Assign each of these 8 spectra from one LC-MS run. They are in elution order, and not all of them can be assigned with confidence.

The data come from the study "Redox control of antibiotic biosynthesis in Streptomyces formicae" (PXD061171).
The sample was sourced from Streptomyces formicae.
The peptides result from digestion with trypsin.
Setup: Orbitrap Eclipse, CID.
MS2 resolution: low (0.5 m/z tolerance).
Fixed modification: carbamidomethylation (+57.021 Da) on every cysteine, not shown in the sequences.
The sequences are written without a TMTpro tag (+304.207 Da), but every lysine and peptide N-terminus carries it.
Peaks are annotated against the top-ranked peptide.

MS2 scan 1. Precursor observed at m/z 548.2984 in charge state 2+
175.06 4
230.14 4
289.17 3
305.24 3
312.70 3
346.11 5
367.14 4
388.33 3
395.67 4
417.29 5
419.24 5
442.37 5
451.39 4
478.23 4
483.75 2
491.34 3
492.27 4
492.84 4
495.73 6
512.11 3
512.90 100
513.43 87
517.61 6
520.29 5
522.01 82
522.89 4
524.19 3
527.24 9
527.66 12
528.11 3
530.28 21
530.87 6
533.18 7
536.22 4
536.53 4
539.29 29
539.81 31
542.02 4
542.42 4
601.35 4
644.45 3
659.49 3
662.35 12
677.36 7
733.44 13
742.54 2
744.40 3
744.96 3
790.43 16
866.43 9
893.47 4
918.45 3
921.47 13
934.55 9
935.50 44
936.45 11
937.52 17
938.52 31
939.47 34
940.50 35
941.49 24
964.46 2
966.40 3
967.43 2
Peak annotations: 175.06 -> y1; 289.17 -> y2-NH3; 346.11 -> y3-NH3; 419.24 -> b1; 539.29 -> p-H2O^2; 644.45 -> b4-H2O; 662.35 -> b4; 677.36 -> y7; 733.44 -> b5; 790.43 -> b6; 893.47 -> a7; 921.47 -> b7
Ranking: {"NGSVAGMR": "90%"}
Modifications: only the fixed ones
Molecular formula: C38[13C]7H79N13[15N]2O14S
Error: -0.4 ppm
Intensity explained: 14%
From protein: Glutamyl-tRNA(Gln) amidotransferase subunit A (gatA, A0ABY3WLT0)
Protein positions: 257-264

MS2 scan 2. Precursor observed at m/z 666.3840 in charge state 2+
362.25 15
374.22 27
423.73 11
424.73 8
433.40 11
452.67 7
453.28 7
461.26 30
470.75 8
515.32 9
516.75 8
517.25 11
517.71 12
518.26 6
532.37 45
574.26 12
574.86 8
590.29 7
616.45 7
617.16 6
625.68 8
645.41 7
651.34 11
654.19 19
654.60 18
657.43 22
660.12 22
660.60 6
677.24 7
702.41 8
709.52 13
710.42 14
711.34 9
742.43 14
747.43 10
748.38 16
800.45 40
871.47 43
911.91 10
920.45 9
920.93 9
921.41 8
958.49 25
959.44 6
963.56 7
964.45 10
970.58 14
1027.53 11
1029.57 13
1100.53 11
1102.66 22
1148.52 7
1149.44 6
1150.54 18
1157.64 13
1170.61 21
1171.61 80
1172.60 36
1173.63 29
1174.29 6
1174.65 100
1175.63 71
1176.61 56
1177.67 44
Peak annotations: 362.25 -> b1; 374.22 -> y4; 433.40 -> a2; 461.26 -> b2; 532.37 -> b3; 590.29 -> y6; 657.43 -> p-H2O^2; 742.43 -> b5; 800.45 -> y8; 871.47 -> y9; 958.49 -> b7; 959.44 -> b7+i; 970.58 -> y10; 1029.57 -> b8; 1100.53 -> b9; 1157.64 -> b10
Ranking: {"GVAPISEAAGR": "99%"}
Modifications: only the fixed ones
Molecular formula: C51[13C]7H99N15[15N]2O18
Error: +0.4 ppm
Intensity explained: 28%
From protein: DNA-directed RNA polymerase subunit beta' (rpoC, A0A291QEE4)
Protein positions: 1037-1047

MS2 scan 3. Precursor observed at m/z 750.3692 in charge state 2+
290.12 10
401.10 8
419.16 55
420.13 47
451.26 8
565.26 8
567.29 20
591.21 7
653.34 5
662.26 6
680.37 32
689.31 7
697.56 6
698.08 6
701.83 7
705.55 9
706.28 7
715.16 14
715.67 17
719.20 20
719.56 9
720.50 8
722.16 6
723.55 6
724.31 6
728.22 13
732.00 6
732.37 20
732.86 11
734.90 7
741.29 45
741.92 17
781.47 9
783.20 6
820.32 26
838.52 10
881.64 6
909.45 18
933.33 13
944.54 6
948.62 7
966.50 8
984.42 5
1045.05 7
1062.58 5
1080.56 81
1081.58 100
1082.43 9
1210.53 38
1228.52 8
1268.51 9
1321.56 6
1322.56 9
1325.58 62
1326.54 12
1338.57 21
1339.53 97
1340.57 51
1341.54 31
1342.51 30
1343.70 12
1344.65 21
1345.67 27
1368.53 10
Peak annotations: 290.12 -> y2; 401.10 -> y3-H2O; 419.16 -> y3; 567.29 -> b2; 591.21 -> y5; 680.37 -> b3; 719.20 -> y7; 741.29 -> p-H2O^2; 781.47 -> b4; 820.32 -> y8; 838.52 -> b5; 909.45 -> b6; 933.33 -> y9; 948.62 -> b7-H2O; 966.50 -> b7; 1062.58 -> y10-H2O; 1080.56 -> y10; 1081.58 -> b8; 1082.43 -> b8+i; 1210.53 -> b9; 1325.58 -> b10; 1326.54 -> b10+i
Ranking: {"DFLTGAGDEDR": "99%"}
Modifications: only the fixed ones
Molecular formula: C57[13C]7H99N15[15N]2O24
Error: +0.9 ppm
Intensity explained: 49%
From protein: Ferredoxin reductase (KY5_1136c, A0A291Q3V5)
Protein positions: 48-58

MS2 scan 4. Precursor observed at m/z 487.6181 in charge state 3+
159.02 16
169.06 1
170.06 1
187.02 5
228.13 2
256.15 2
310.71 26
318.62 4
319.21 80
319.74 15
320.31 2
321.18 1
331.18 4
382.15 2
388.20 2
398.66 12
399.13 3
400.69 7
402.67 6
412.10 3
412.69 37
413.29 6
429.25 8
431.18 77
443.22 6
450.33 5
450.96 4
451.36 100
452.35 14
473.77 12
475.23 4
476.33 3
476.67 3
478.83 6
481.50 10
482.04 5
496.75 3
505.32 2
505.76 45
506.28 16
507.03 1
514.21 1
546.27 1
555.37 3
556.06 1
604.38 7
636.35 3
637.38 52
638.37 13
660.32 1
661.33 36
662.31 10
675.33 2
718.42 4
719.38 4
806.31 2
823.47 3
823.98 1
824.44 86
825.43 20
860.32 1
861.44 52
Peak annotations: 159.02 -> imm W; 319.21 -> y2^2; 331.18 -> b4^2; 400.69 -> y3^2; 412.69 -> b5^2; 429.25 -> y4^2; 451.36 -> y1; 452.35 -> y1+i; 475.23 -> b2; 496.75 -> b6-H2O^2; 505.76 -> b6^2; 604.38 -> b3; 637.38 -> y2; 638.37 -> y2+i; 661.33 -> b4; 662.31 -> b4+i; 824.44 -> b5; 825.43 -> b5+i
Ranking: {"AVEGYWK": "99%"}
Modifications: only the fixed ones
Molecular formula: C57[13C]14H107N11[15N]4O17
Error: +0.3 ppm
Intensity explained: 63%
From protein: 5-methyltetrahydropteroyltriglutamate--homocysteine methyltransferase (metE, A0ABY3WUU0)
Protein positions: 29-35

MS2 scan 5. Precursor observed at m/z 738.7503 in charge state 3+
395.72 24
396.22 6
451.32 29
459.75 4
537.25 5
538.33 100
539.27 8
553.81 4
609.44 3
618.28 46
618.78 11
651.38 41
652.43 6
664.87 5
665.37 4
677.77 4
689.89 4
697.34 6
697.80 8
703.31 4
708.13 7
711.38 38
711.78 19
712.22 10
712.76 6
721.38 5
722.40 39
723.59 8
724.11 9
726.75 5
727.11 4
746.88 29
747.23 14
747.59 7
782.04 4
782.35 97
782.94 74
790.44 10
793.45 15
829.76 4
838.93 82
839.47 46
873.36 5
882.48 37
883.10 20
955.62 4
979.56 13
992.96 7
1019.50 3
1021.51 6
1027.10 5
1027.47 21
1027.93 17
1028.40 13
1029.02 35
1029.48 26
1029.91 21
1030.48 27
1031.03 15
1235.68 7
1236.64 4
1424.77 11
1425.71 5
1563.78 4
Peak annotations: 395.72 -> b4^2; 451.32 -> y1; 459.75 -> b5^2; 538.33 -> y2; 539.27 -> y2+i; 553.81 -> b7^2; 609.44 -> b8-H2O^2; 618.28 -> b8^2; 651.38 -> y3; 652.43 -> y3+i; 711.38 -> b9^2; 722.40 -> y4; 723.59 -> y4+i; 746.88 -> b10^2; 782.35 -> b11^2; 790.44 -> b4; 793.45 -> y5; 838.93 -> b12^2; 882.48 -> b13^2; 979.56 -> y6; 1019.50 -> b6; 1235.68 -> b8; 1236.64 -> b8+i; 1424.77 -> y10; 1425.71 -> y10+i; 1563.78 -> b11
Ranking: {"TRLDQTSEWAALSK": "99%"}
Modifications: only the fixed ones
Molecular formula: C85[13C]14H162N22[15N]4O30
Error: -0.5 ppm
Intensity explained: 58%
From protein: Glucose-6-phosphate isomerase (pgi, A0A291Q622)
Protein positions: 7-20

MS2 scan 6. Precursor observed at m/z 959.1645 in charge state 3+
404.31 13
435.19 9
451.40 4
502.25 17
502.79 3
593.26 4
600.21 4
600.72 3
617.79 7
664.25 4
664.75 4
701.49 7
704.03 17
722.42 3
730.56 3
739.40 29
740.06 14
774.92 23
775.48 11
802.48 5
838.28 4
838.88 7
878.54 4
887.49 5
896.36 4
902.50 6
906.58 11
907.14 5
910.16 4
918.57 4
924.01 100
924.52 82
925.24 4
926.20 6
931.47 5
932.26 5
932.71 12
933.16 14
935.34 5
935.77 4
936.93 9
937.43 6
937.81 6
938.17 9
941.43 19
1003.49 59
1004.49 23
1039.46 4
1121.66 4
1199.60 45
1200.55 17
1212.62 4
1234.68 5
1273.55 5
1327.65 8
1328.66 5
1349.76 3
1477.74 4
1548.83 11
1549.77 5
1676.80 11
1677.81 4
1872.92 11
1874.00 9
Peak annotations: 404.31 -> b1; 435.19 -> y3; 502.25 -> y9^2; 593.26 -> y5; 600.21 -> y11^2; 664.25 -> y12^2; 701.49 -> b4; 704.03 -> b11^2; 722.42 -> y6; 730.56 -> b12-H2O^2; 739.40 -> b12^2; 774.92 -> b13^2; 802.48 -> b5; 838.88 -> b14^2; 887.49 -> b15^2; 906.58 -> y8; 931.47 -> b6-H2O; 935.34 -> y18^2; 936.93 -> b16^2; 1003.49 -> y9; 1004.49 -> y9+i; 1121.66 -> b8; 1199.60 -> y11; 1200.55 -> y11+i; 1234.68 -> b9; 1327.65 -> y12; 1328.66 -> y12+i; 1349.76 -> b10; 1477.74 -> b12; 1548.83 -> b13; 1549.77 -> b13+i; 1676.80 -> b14; 1677.81 -> b14+i; 1872.92 -> b16; 1874.00 -> b16+i
Ranking: {"VPTVTFGDLDGAAQPVPPSESAPYR": "99%"}
Modifications: only the fixed ones
Molecular formula: C123[13C]7H200N30[15N]2O41
Error: -0.3 ppm
Intensity explained: 53%
From protein: DUF4232 domain-containing protein (KY5_5273c, A0A291QF04)
Protein positions: 74-98

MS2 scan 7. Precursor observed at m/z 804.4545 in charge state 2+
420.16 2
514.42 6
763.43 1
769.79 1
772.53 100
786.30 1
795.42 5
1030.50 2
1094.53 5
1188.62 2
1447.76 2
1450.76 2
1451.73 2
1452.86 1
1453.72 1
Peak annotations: 420.16 -> b1; 514.42 -> y4; 795.42 -> p-H2O^2; 1094.53 -> b7; 1188.62 -> y10
Ranking: {"DLM(+15.99)EVADLILR": "60%"}

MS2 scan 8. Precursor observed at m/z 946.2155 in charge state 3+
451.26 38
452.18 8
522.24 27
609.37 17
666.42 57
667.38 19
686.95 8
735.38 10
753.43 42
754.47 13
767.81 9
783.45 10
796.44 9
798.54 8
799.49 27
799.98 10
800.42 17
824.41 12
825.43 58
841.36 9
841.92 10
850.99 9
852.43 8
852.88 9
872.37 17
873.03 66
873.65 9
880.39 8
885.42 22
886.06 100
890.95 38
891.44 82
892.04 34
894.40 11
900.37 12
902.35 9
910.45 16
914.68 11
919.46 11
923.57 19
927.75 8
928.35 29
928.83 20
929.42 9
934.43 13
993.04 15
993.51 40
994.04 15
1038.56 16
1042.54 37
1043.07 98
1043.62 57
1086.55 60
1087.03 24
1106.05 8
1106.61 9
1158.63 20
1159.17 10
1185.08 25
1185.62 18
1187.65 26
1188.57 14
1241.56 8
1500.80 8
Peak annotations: 451.26 -> y1; 452.18 -> y1+i; 522.24 -> y2; 609.37 -> y3; 666.42 -> y4; 667.38 -> y4+i; 735.38 -> y5-H2O; 753.43 -> y5; 754.47 -> y5+i; 799.98 -> b13^2; 825.43 -> y14^2; 850.99 -> b14^2; 852.43 -> y6; 890.95 -> b15-H2O^2; 923.57 -> y7; 993.51 -> b17^2; 1038.56 -> y8; 1043.07 -> b18^2; 1086.55 -> b19^2; 1158.63 -> b21^2; 1187.65 -> b9; 1188.57 -> b9+i
Ranking: {"VLGQGEVTVALQVTVDAVSGSAK": "90%"}
Modifications: only the fixed ones
Molecular formula: C112[13C]14H216N28[15N]4O40
Error: +1.6 ppm
Intensity explained: 43%
From protein: Large ribosomal subunit protein uL15 (rplO, A0A291QDY6)
Protein positions: 115-137